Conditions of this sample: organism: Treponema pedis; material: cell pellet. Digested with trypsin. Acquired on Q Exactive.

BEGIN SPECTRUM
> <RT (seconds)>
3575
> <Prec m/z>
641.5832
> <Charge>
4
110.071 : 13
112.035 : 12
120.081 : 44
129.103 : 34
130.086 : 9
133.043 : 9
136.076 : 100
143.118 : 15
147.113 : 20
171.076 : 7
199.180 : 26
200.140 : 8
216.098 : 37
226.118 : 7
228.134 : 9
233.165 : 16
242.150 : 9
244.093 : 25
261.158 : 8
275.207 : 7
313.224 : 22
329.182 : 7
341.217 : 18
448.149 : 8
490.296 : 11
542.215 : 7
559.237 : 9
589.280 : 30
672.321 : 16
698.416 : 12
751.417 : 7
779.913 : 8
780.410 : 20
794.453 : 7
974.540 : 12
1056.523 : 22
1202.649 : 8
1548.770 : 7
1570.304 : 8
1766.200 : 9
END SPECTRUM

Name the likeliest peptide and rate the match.
TNIDDIYAVGDAIEVSHFITNKK
Confidence: 99%
Lower-ranked matches: none found

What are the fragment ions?
110.071 = immonium H | 120.081 = immonium F | 129.103 = y1-18 | 130.086 = y1-17 | 136.076 = immonium Y | 147.113 = y1 | 200.140 = internal NI-28 | 216.098 = b2 | 228.134 = internal NI | 233.165 = internal FI-28 | 244.093 = internal GDA | 261.158 = internal FI | 275.207 = y2 | 329.182 = b3 | 490.296 = y4 | 542.215 = b5-17 | 559.237 = b5 | 672.321 = b6 | 779.913 = y14^2 | 974.540 = y8 | 1202.649 = y10